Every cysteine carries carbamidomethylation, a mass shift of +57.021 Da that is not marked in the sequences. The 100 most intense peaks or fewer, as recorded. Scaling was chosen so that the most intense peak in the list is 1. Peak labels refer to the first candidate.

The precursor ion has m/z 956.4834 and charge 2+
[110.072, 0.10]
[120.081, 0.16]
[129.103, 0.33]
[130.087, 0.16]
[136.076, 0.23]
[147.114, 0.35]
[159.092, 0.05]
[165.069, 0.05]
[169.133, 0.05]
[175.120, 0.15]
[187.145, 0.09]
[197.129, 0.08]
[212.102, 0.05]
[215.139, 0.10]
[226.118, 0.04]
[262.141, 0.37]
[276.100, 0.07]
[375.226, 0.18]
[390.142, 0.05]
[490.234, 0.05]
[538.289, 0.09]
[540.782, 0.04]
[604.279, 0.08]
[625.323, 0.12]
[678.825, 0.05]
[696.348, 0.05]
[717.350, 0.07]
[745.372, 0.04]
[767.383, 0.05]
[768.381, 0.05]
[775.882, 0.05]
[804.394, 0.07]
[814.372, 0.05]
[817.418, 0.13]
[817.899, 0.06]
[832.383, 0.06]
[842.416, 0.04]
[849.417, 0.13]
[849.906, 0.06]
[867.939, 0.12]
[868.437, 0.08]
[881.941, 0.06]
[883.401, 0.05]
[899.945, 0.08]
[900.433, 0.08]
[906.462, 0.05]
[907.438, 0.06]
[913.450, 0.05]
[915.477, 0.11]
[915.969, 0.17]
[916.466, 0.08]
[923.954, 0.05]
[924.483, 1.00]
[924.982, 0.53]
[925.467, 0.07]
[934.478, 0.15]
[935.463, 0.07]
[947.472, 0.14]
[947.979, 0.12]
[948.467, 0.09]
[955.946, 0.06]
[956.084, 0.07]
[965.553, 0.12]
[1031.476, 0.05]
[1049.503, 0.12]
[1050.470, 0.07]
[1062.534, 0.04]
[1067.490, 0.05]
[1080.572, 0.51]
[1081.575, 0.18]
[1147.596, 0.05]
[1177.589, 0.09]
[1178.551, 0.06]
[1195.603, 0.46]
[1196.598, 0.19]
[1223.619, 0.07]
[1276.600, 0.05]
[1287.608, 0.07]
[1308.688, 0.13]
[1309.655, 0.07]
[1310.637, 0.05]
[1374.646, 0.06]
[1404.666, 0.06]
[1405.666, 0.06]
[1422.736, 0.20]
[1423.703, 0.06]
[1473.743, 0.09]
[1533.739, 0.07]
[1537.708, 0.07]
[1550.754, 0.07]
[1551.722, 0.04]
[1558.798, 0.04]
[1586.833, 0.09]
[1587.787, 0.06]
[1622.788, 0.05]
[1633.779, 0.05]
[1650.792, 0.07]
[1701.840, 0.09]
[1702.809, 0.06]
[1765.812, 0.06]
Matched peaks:
- 129.103: y1-H2O
- 130.087: y1-NH3
- 136.076: imm(Y)
- 147.114: y1
- 187.145: a2
- 197.129: b2-H2O
- 215.139: b2
- 262.141: y2
- 276.100: int M[Oxidation]Q
- 375.226: y3
- 490.234: b4
- 538.289: y4
- 540.782: y9²⁺
- 604.279: b5
- 625.323: y5
- 678.825: b12-H2O²⁺
- 696.348: y6
- 717.350: b6
- 767.383: y13-NH3²⁺
- 775.882: y13²⁺
- 804.394: a7
- 814.372: b7-H2O
- 817.418: y14-CH4SO²⁺
- 832.383: b7
- 849.417: y14²⁺
- 867.939: y15-CH4SO²⁺
- 868.437: y15-CH4SO²⁺ iso1
- 899.945: y15²⁺
- 924.483: parent-CH4SO²⁺
- 924.982: parent-CH4SO²⁺ iso1
- 947.472: parent-H2O²⁺
- 947.979: parent-H2O²⁺ iso1
- 965.553: y8
- 1080.572: y9
- 1081.575: y9 iso1
- 1177.589: y10-H2O
- 1178.551: y10-NH3
- 1195.603: y10
- 1196.598: y10 iso1
- 1308.688: y11
- 1374.646: b12
- 1422.736: y12
- 1473.743: b13-CH4SO
- 1533.739: y13-NH3
- 1537.708: b13
- 1550.754: y13
- 1633.779: b14-NH3
- 1650.792: b14
- 1701.840: b15-CH4SO
- 1765.812: b15
Peptide candidates: {"ITM[Oxidation]QNLN[Deamidated]DRLASYLDK": "50%", "LTM[Oxidation]QNLN[Deamidated]DRLASYLDK": "50%"}
I/L variants: identical fragment masses.
Neutral mass: 1910.952 Da

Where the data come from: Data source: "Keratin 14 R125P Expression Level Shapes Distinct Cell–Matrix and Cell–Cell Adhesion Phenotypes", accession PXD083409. In terms of species, the sample is from Homo sapiens. Sample details: material: integrin adhesion complexes from keratinocytes; time: 72 h culture; extract: DTBP-crosslinked integrin adhesion complex isolation, in-gel trypsin digestion. Cleaved with trypsin. Instrument for these spectra: Q Exactive HF.